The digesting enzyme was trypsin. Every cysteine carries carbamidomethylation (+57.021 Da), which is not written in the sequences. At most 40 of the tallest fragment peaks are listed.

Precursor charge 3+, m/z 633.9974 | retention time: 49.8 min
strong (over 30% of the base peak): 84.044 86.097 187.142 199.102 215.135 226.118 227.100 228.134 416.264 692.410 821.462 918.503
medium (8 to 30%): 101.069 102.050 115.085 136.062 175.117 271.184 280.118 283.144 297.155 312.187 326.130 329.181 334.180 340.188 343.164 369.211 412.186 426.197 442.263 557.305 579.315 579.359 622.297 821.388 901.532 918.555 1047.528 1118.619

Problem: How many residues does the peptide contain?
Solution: Residues: 17.

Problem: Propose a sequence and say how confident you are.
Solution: TINLDPQAEPEIYGAIR (prob. 99%)

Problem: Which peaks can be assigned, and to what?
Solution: 175.117 = y1+ | 416.264 = y4+ | 579.315 = y5+ | 692.410 = y6+ | 821.462 = y7+ | 918.503 = y8+ | 1047.528 = y9+ | 1118.619 = y10+ | 215.135 = b2+ | 329.181 = b3+ | 442.263 = b4+ | 557.305 = b5+ | 271.184 = y2-NH3+ | 187.142 = a2+ | 226.118 = PQ internal | 227.100 = EP internal | 228.134 = IN internal | 297.155 = PQA internal | 334.180 = IYG internal | 340.188 = PEI internal | 343.164 = NLD internal | 412.186 = DPQA internal | 426.197 = PQAE internal | 84.044 = imm E-H2O | 86.097 = imm L/I | 101.069 = imm Q